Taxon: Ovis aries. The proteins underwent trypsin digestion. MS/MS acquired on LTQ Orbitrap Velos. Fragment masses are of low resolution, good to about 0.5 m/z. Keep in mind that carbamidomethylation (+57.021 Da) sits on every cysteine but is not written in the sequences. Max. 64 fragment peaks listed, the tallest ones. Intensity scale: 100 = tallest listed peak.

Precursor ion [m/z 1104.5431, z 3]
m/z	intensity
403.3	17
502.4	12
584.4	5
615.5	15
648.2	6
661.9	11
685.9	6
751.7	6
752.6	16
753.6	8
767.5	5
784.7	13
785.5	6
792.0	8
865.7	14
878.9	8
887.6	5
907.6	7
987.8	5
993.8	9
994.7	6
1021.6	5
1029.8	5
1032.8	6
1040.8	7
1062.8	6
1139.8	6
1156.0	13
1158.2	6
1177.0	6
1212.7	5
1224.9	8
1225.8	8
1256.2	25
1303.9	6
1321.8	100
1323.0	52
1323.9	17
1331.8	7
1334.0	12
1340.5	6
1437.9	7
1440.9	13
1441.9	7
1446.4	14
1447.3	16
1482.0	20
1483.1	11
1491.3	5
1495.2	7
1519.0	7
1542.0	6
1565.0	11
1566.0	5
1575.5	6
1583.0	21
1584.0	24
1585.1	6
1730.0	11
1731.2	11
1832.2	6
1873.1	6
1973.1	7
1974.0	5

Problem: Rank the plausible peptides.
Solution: EFGSPQGVSLHSVDAAFTCPGSSQLHIVAGQK (confident, 99%)

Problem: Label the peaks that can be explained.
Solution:
y5+: 502.4
y6+: 615.5
y7+: 752.6
y9+: 993.8
y11++: 584.4
y12+: 1224.9
y13+: 1321.8
y22++: 1156.0
y26++: 1334.0
b11+: 1139.8
b14+: 1440.9
y10-H2O+: 1062.8
y13-H2O+: 1303.9
y15-H2O+: 1565.0
b19-H2O+: 1973.1
b4-H2O+ or y4+: 403.3
b16++ or y15++: 792.0
y28++ or b28-H2O++: 1446.4
y14+ or b29-H2O++: 1482.0
y16+ or b17+: 1730.0
y7+ 13C: 753.6
y9+ 13C: 994.7
y13+ 13C: 1323.0
b14+ 13C: 1441.9

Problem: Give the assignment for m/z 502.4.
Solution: The ion y5+ accounts for m/z 502.4: the last 5 residues (VAGQK), charge 1+.

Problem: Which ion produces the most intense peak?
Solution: The peak at m/z 1321.8 is the ion y13+, which here means the last 13 residues (PGSSQLHIVAGQK), charge 1+.

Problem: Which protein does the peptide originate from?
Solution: Hemopexin (HPX, A0AC11BH07), residues 341 to 372 (not unique: other genes encoding it, 1).

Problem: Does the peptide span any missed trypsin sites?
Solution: It has none.